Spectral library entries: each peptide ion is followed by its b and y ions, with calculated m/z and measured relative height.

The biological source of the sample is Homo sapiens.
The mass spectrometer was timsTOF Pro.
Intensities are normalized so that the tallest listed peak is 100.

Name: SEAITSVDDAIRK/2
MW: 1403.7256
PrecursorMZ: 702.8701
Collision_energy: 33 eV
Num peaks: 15
217.08 53 b2
288.12 88 b3
401.20 73 b4
416.30 49 y3
487.34 49 y4
502.25 23 b5
589.28 59 b6
602.36 31 y5
717.39 39 y6
816.46 55 y7
903.49 72 y8
989.44 23 b10
1004.54 100 y9
1117.62 5 y10
1188.66 5 y11

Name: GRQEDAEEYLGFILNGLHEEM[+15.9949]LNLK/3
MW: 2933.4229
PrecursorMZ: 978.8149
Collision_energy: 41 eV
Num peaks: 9
374.24 100 y3
382.20 56 y6++
458.19 58 b8++
539.73 96 b9++
586.26 59 b5
624.78 65 b11++
634.36 21 y5
1029.50 98 y8
1395.62 30 b12

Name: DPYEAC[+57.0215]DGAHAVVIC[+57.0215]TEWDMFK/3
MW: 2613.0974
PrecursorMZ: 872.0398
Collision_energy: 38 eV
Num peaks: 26
213.09 85 b2
376.15 47 b3
425.22 26 y3
505.19 100 b4
540.25 45 y4
558.71 63 b10++
576.23 13 b5
594.22 80 b11++
643.76 45 b12++
664.80 71 y10++
693.29 35 b13++
749.84 69 b14++
749.86 69 y12++
818.39 56 y13++
829.85 68 b15++
851.29 47 b7
855.37 58 y6
882.42 55 y15++
944.90 63 b17++
956.42 34 y7
1019.94 97 y17++
1055.46 69 y18++
1116.45 43 y8
1119.98 29 y19++
1229.53 29 y9
1328.60 31 y10